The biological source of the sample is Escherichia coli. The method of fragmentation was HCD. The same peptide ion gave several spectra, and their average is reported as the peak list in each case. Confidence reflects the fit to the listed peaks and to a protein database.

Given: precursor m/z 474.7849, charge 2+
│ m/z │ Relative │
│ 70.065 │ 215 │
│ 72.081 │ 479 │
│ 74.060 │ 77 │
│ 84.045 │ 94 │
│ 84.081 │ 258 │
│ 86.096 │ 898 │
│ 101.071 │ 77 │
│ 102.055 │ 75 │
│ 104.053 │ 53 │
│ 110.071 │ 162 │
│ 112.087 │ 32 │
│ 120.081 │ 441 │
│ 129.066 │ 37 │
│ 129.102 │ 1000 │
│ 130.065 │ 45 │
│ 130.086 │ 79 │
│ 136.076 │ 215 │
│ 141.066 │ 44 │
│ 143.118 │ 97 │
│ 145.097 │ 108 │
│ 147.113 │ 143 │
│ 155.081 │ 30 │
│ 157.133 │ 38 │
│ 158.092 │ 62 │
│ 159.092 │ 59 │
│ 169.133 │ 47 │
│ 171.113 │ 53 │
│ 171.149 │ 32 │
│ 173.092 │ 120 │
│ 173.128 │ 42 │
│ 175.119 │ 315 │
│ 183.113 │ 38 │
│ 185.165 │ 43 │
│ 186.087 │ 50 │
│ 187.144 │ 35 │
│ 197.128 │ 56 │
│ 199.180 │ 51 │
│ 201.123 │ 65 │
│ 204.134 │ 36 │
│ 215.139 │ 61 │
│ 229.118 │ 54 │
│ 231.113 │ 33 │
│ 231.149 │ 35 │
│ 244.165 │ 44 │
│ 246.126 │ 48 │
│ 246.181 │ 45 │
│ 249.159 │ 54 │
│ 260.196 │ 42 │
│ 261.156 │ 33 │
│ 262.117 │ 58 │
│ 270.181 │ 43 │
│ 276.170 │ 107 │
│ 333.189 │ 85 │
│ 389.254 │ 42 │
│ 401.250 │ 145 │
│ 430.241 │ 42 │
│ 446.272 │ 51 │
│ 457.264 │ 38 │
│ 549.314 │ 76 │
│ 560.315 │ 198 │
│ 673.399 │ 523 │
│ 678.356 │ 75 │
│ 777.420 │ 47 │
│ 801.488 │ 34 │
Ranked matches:
* FKLNLGTR: high
Calculated mass: 947.5553 Da
Share of listed intensity explained: 42%
Organism: Escherichia coli
Order not fixed by the main ion series: none
Fragment matches:
| m/z | ion |
|---|---|
| 175.119 | y_1 |
| 333.189 | y_3 |
| 446.272 | y_4 |
| 560.315 | y_5 |
| 801.488 | y_7 |
| 401.250 | y_7++ |
| 276.170 | b_2 |
| 389.254 | b_3 |
| 673.399 | b_6 |
| 158.092 | y_1-NH3 |
| 74.060 | imm. T |
| 84.081 | imm. K-NH3 |
| 86.096 | imm. L/I |
| 112.087 | imm. R-NH3 |
| 120.081 | imm. F |